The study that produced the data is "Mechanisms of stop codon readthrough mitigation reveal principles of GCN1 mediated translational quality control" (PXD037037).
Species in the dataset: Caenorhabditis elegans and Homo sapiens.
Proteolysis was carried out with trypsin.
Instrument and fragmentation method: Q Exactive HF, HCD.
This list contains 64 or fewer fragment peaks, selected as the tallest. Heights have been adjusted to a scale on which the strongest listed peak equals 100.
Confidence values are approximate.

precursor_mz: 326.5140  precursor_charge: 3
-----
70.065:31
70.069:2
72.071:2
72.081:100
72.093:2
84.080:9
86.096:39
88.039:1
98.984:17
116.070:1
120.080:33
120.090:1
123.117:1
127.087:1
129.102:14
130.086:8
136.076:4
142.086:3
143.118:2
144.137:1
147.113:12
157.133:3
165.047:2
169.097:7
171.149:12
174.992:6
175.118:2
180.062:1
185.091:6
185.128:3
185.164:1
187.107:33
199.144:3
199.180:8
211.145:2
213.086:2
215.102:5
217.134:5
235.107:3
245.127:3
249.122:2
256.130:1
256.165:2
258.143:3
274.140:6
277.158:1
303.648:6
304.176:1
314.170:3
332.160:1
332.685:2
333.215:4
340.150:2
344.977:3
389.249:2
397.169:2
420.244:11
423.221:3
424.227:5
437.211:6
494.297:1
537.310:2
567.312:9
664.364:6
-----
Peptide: VVDPFSK[Carboxymethyl]K
Confidence: leaning
Alternatives: nothing close
Fragment assignments:
70.07 Imm-P
72.08 Imm-V
84.08 Imm-K-NH3
88.04 Imm-D
120.08 Imm-F
129.10 y1-H2O
130.09 y1-NH3
147.11 y1
171.15 a2
185.09 int DP-CO
187.11 int VD-CO
199.14 b2
213.09 int DP
215.10 int VD
217.13 int PF-CO
235.11 int FS
245.13 int PF
256.13 int SK[Carboxymethyl]-H2O
274.14 int SK[Carboxymethyl]
314.17 b3
332.16 int PFS
332.69 y5²⁺
333.22 y2
420.24 y3
567.31 y4
664.36 y5